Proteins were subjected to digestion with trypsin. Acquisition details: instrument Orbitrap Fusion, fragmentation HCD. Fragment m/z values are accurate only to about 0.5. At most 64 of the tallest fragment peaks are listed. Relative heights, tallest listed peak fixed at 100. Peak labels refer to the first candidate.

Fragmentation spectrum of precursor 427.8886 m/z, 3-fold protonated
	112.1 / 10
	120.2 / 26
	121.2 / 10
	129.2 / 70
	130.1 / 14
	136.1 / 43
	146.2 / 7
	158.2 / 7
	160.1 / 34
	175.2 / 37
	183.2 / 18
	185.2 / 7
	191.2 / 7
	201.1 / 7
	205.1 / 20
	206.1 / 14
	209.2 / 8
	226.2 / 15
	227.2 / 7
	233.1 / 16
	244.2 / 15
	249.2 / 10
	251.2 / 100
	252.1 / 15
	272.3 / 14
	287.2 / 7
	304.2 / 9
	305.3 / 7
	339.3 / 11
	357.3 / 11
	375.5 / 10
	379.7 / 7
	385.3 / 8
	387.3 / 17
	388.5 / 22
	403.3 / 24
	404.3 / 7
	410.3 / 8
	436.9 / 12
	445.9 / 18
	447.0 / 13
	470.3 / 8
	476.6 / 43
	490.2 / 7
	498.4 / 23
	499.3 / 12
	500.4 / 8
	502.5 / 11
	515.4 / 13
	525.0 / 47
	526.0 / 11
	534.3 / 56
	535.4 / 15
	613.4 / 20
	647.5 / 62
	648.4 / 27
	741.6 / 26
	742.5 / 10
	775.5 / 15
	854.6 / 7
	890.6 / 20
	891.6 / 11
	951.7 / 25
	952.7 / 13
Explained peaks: y1 = 175.2; y2 = 304.2; y3 = 403.3; y4 = 534.3; y5 = 647.5; y6 = 775.5; y6^2+ = 388.5; y7 = 890.6; y7^2+ = 445.9; y8^2+ = 502.5; y1-17 = 158.2; y2-17 = 287.2; y3-18 = 385.3; a2 = 251.2; immonium Y = 136.1; y3 isotope = 404.3; y4 isotope = 535.4; y5 isotope = 648.4; y7 isotope = 891.6
First choice: DYIDKLMVER [near certain, 99%]
Elemental formula: C56H92N14O18S
Calculated monoisotopic mass: 1280.6435 Da
Matched intensity: 41%
Bond coverage: 8 of 9